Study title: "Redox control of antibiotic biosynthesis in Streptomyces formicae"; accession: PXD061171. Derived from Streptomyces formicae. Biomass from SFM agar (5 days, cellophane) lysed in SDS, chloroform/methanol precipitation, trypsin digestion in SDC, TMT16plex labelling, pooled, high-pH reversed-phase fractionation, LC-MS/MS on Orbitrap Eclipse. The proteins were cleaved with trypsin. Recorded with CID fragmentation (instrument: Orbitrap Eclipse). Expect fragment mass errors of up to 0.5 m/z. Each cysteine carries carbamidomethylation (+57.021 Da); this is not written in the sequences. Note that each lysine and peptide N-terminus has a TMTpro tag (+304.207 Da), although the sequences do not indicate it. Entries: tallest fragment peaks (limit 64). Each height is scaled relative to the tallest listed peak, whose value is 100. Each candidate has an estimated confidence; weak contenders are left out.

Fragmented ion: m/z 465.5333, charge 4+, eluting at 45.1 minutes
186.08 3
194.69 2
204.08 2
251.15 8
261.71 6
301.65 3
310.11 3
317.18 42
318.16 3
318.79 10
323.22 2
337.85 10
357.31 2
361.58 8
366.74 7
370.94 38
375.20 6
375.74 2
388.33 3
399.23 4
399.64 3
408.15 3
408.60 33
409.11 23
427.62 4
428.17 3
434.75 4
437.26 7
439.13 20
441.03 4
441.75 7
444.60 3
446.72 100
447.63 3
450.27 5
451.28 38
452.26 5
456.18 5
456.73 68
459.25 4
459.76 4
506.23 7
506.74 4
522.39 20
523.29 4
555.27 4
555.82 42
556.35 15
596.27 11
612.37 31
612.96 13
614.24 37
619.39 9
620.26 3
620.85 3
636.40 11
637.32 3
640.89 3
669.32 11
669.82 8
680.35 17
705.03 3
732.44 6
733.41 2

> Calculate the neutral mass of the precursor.
Taking the proton mass 1.00728 off the m/z and then multiplying by 4 gives 1858.104 Da.

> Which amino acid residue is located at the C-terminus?
Lysine, written K.

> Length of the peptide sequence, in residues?
Peptide length = 11 residues.

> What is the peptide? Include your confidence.
RGVQHEVLNAK
Match probability: 99%

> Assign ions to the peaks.
451.28 (y1) | 522.39 (y2) | 636.40 (y3) | 318.79 (y3^2) | 555.82 (b7^2) | 370.94 (b7^3) | 612.37 (b8^2) | 408.60 (b8^3) | 669.32 (b9^2) | 446.72 (b9^3) | 619.39 (y3-17) | 452.26 (y1 M+1) | 523.29 (y2 M+1) | 620.26 (y3-17 M+1) | 637.32 (y3 M+1)